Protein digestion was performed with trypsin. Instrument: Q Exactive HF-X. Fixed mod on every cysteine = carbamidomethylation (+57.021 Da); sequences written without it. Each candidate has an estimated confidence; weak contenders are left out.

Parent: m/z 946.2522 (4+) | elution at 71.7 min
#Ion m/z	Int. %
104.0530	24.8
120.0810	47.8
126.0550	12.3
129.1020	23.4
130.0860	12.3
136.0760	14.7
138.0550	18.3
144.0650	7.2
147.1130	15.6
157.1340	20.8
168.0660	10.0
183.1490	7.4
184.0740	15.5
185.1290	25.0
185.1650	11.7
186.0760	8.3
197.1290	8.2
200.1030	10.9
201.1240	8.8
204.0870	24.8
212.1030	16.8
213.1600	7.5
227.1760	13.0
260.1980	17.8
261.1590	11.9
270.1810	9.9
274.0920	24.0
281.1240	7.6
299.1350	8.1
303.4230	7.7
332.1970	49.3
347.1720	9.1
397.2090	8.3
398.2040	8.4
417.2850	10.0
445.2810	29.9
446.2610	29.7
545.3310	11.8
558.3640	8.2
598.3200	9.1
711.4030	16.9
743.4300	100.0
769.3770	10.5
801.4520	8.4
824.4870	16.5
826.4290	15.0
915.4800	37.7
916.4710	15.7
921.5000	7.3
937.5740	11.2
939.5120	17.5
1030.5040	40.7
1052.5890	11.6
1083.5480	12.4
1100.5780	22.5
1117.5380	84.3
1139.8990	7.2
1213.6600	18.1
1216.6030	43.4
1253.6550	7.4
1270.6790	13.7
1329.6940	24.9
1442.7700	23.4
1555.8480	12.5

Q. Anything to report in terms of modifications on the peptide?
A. The answer is no.

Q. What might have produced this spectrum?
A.
1. AIFILNEANNLGMLDPNSVSLIILVSDGDPTVGELK (prob. 0.99)

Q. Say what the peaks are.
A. 104.0530 -> imm. M; 120.0810 -> imm. F; 129.1020 -> y1-H2O; 130.0860 -> y1-NH3; 147.1130 -> y1; 157.1340 -> a2; 185.1290 -> b2; 185.1650 -> int(LV-CO); 201.1240 -> int(SL); 212.1030 -> int(PN); 213.1600 -> int(LV); 227.1760 -> int(IL); 260.1980 -> y2; 261.1590 -> int(IF); 281.1240 -> int(PNS-H2O); 299.1350 -> int(PNS); 332.1970 -> b3; 398.2040 -> int(PNSV); 417.2850 -> a4; 445.2810 -> b4; 446.2610 -> y4; 545.3310 -> y5; 558.3640 -> b5; 598.3200 -> int(PNSVSL); 743.4300 -> y7; 801.4520 -> b7; 915.4800 -> y9; 1030.5040 -> y10; 1083.5480 -> b10-NH3; 1100.5780 -> b10; 1117.5380 -> y11; 1213.6600 -> b11; 1216.6030 -> y12; 1253.6550 -> b12-NH3; 1270.6790 -> b12; 1329.6940 -> y13; 1442.7700 -> y14; 1555.8480 -> y15